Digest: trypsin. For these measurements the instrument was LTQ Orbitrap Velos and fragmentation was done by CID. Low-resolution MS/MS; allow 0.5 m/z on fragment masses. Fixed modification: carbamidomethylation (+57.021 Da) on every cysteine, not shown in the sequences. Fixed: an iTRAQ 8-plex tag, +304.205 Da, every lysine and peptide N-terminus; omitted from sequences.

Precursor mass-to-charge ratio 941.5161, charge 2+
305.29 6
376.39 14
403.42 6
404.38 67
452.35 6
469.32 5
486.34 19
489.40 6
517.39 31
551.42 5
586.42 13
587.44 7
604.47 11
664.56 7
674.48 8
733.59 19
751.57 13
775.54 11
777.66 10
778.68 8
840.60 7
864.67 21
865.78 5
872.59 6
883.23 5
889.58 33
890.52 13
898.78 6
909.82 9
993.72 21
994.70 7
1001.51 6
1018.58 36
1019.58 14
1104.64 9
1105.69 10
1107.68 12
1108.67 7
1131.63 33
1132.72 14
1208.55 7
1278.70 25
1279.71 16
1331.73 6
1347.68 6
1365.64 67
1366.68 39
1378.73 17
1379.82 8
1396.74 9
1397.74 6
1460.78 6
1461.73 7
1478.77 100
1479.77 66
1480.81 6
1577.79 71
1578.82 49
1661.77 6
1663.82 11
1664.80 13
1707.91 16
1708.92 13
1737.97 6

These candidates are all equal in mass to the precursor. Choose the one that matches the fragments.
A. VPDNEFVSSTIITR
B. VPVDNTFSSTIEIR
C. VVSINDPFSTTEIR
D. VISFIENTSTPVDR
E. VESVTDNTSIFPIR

The answer is D.

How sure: 99%
Ions assigned:
376.39: a1
404.38: b1
469.32: y4-NH3
486.34: y4
489.40: a2
517.39: b2
586.42: b3-H2O
604.47: b3
674.48: y6
733.59: b4-H2O
751.57: b4
775.54: y7
864.67: b5
865.78: b5 M+1
872.59: y8-NH3
889.58: y8
890.52: y8 M+1
993.72: b6
994.70: b6 M+1
1001.51: y9-NH3
1018.58: y9
1019.58: y9 M+1
1107.68: b7
1108.67: b7 M+1
1131.63: y10
1132.72: y10 M+1
1278.70: y11
1279.71: y11 M+1
1347.68: y12-H2O
1365.64: y12
1366.68: y12 M+1
1378.73: b10-H2O
1396.74: b10
1397.74: b10 M+1
1460.78: y13-H2O
1461.73: y13-NH3
1478.77: y13
1479.77: y13 M+1
1707.91: b13
1708.92: b13 M+1